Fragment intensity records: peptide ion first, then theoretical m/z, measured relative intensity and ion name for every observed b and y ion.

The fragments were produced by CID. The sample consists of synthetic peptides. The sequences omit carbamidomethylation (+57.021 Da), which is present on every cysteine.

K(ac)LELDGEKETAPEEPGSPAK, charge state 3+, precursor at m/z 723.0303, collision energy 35
278.66: 1 = y6²⁺, 284.20: 9 = b2, 315.20: 4 = y3, 402.23: 1 = y4, 413.24: 9 = b3,
414.21: 2 = b7²⁺, 456.23: 69 = y9²⁺, 478.26: 1 = b8²⁺, 491.75: 8 = y10²⁺, 526.32: 6 = b4,
542.78: 7 = b9²⁺, 556.31: 27 = y6, 593.30: 9 = b10²⁺, 606.79: 4 = y12²⁺, 628.82: 35 = b11²⁺,
641.35: 11 = b5, 670.84: 6 = y13²⁺, 677.35: 3 = b12²⁺, 685.35: 11 = y7, 698.37: 2 = b6,
735.36: 1 = y14²⁺, 741.87: 2 = b13²⁺, 763.87: 13 = y15²⁺, 806.39: 9 = b14²⁺, 814.39: 5 = y8,
821.38: 17 = y16²⁺, 827.41: 13 = b7, 877.93: 46 = y17²⁺, 883.43: 1 = b16²⁺, 911.45: 100 = y9,
926.94: 6 = b17²⁺, 942.45: 55 = y18²⁺, 955.51: 3 = b8, 982.48: 9 = y10, 998.99: 4 = y19²⁺,
1010.99: 3 = b19²⁺, 1083.53: 4 = y11, 1084.55: 4 = b9, 1185.60: 6 = b10, 1212.57: 2 = y12,
1256.64: 36 = b11

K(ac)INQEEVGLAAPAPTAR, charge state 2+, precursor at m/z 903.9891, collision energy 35
284.20: 1 = b2, 398.24: 2 = b3, 444.26: 13 = y4, 515.29: 2 = y5, 526.30: 3 = b4,
612.35: 100 = y6, 655.34: 4 = b5, 683.38: 68 = y7, 754.42: 37 = y8, 762.39: 2 = y15²⁺,
784.38: 5 = b6, 867.50: 10 = y9, 883.45: 13 = b7, 924.53: 36 = y10, 940.47: 4 = b8,
1023.59: 10 = y11, 1053.56: 18 = b9, 1124.59: 34 = b10, 1152.64: 8 = y12, 1195.63: 44 = b11,
1281.68: 5 = y13, 1363.72: 9 = b13, 1409.74: 2 = y14, 1523.78: 6 = y15, 1632.86: 2 = b16

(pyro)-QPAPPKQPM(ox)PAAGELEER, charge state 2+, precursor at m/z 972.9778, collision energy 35
304.16: 6 = y2, 377.18: 4 = b4, 433.20: 4 = y3, 546.29: 9 = y4, 602.33: 11 = b6,
675.33: 2 = y5, 730.39: 39 = b7, 732.35: 15 = y6, 736.36: 2 = y13²⁺, 784.89: 2 = y14²⁺,
803.39: 11 = y7, 827.44: 1 = b8, 833.42: 56 = y15²⁺, 868.94: 12 = y16²⁺, 874.43: 2 = y8,
1118.51: 2 = y10, 1142.57: 2 = b11, 1213.60: 3 = b12, 1215.57: 100 = y11, 1343.63: 18 = y12,
1399.67: 4 = b14, 1471.72: 2 = y13, 1512.75: 1 = b15, 1568.77: 3 = y14, 1641.79: 5 = b16,
1770.84: 3 = b17

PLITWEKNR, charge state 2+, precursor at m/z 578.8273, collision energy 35
175.12: 3 = y1, 211.14: 32 = b2, 289.16: 9 = y2, 324.23: 14 = b3, 366.69: 6 = y5²⁺,
417.26: 30 = y3, 425.28: 8 = b4, 473.76: 49 = y7²⁺, 491.77: 2 = b8²⁺, 530.30: 17 = y8²⁺,
546.30: 34 = y4, 611.36: 3 = b5, 732.38: 47 = y5, 740.40: 9 = b6, 833.43: 100 = y6,
868.49: 5 = b7, 946.51: 51 = y7, 982.54: 4 = b8, 1059.59: 4 = y8

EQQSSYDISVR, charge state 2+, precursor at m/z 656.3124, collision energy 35
258.11: 2 = b2, 274.19: 9 = y2, 361.22: 100 = y3, 474.30: 26 = y4, 527.76: 26 = y9²⁺,
589.33: 10 = y5, 752.39: 15 = y6, 838.32: 39 = b7, 839.43: 10 = y7, 926.46: 12 = y8,
951.41: 15 = b8, 1038.44: 2 = b9, 1054.52: 6 = y9, 1137.51: 2 = b10

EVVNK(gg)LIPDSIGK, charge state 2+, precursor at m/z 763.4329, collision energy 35
404.25: 5 = y4, 455.77: 2 = b7²⁺, 519.28: 2 = y5, 542.82: 3 = y9²⁺, 599.84: 10 = y10²⁺,
616.33: 100 = y6, 649.38: 18 = y11²⁺, 684.37: 4 = b5, 698.91: 3 = y12²⁺, 729.41: 19 = y7,
797.45: 5 = b6, 842.50: 13 = y8, 910.54: 34 = b7, 1007.59: 1 = b8, 1084.64: 3 = y9,
1122.62: 2 = b9, 1198.68: 3 = y10, 1209.65: 1 = b10, 1322.73: 3 = b11, 1379.75: 1 = b12

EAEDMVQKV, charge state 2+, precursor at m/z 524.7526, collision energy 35
201.09: 5 = b2, 237.16: 5 = y4²⁺, 246.18: 100 = y2, 330.13: 7 = b3, 374.24: 85 = y3,
424.71: 16 = y7²⁺, 445.16: 7 = b4, 460.23: 4 = y8²⁺, 466.21: 87 = b8²⁺, 473.31: 65 = y4,
576.20: 7 = b5, 604.35: 22 = y5, 675.27: 18 = b6, 719.38: 35 = y6, 803.32: 42 = b7,
848.42: 18 = y7, 931.42: 16 = b8

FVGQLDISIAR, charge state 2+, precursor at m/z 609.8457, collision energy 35
246.16: 7 = y2, 247.14: 22 = b2, 304.17: 3 = b3, 359.24: 11 = y3, 432.22: 11 = b4,
446.27: 25 = y4, 458.27: 8 = y8²⁺, 536.31: 8 = y10²⁺, 545.31: 16 = b5, 559.36: 17 = y5,
660.34: 7 = b6, 674.38: 43 = y6, 773.42: 9 = b7, 787.47: 44 = y7, 860.45: 5 = b8,
915.53: 6 = y8, 972.55: 100 = y9, 973.54: 39 = b9, 1044.57: 2 = b10, 1071.62: 7 = y10

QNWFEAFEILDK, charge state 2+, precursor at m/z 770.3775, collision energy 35
243.11: 21 = b2, 262.14: 8 = y2, 375.22: 27 = y3, 418.23: 3 = y7²⁺, 429.19: 14 = b3,
482.75: 5 = y8²⁺, 488.31: 40 = y4, 556.29: 11 = y9²⁺, 576.26: 8 = b4, 617.35: 45 = y5,
649.33: 20 = y10²⁺, 705.30: 8 = b5, 706.35: 15 = y11²⁺, 764.42: 20 = y6, 835.46: 100 = y7,
923.40: 5 = b7, 964.50: 79 = y8, 1052.45: 4 = b8, 1111.57: 57 = y9, 1165.53: 7 = b9,
1278.62: 6 = b10, 1297.65: 21 = y10, 1393.64: 8 = b11, 1411.69: 4 = y11

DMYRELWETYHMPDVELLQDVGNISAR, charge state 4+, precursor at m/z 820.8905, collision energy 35
246.16: 3 = y2, 333.19: 10 = y3, 446.27: 5 = y4, 480.25: 4 = y9²⁺, 560.32: 11 = y5,
562.25: 1 = b8²⁺, 584.92: 2 = b13³⁺, 617.34: 59 = y6, 656.29: 2 = b15³⁺, 657.85: 1 = y12²⁺,
694.30: 2 = b10²⁺, 699.30: 10 = b16³⁺, 716.40: 20 = y7, 737.00: 18 = b17³⁺, 762.83: 3 = b11²⁺,
764.90: 2 = y14²⁺, 774.69: 18 = b18³⁺, 808.37: 3 = b6, 828.35: 4 = b12²⁺, 831.43: 23 = y8,
855.72: 19 = b20³⁺, 888.74: 5 = b21³⁺, 907.75: 9 = b22³⁺, 934.39: 2 = b14²⁺, 945.76: 6 = b23³⁺,
957.81: 1 = y24³⁺, 959.49: 22 = y9, 983.93: 79 = b15²⁺, 994.45: 1 = b7, 1012.47: 29 = b25³⁺,
1036.15: 2 = b26³⁺, 1048.45: 71 = b16²⁺, 1055.84: 1 = y26³⁺, 1072.57: 3 = y10, 1104.99: 100 = b17²⁺,
1123.49: 1 = b8, 1161.53: 39 = b18²⁺, 1225.56: 2 = b19²⁺, 1283.07: 33 = b20²⁺, 1332.61: 2 = b21²⁺,
1361.12: 2 = b22²⁺, 1418.14: 2 = b23²⁺

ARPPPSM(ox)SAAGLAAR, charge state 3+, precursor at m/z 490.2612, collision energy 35
175.12: 5 = y1, 211.63: 14 = b4²⁺, 215.64: 2 = y4²⁺, 228.15: 18 = b2, 244.15: 1 = y5²⁺,
246.16: 10 = y2, 260.16: 2 = b5²⁺, 279.67: 6 = y6²⁺, 315.19: 2 = y7²⁺, 317.19: 22 = y3,
325.20: 2 = b3, 358.71: 5 = y8²⁺, 377.19: 12 = b7²⁺, 420.71: 23 = b8²⁺, 422.25: 3 = b4,
430.28: 16 = y4, 432.22: 20 = y9²⁺, 456.22: 100 = b9²⁺, 475.74: 10 = y10²⁺, 487.30: 5 = y5,
519.30: 4 = b5, 520.25: 30 = b11²⁺, 524.27: 2 = y11²⁺, 558.34: 81 = y6, 572.79: 2 = y12²⁺,
576.80: 44 = b12²⁺, 606.34: 7 = b6, 612.31: 64 = b13²⁺, 621.32: 44 = y13²⁺, 629.37: 11 = y7,
647.83: 9 = b14²⁺, 699.37: 3 = y14²⁺, 716.40: 19 = y8, 753.37: 5 = b7, 840.40: 2 = b8,
911.44: 3 = b9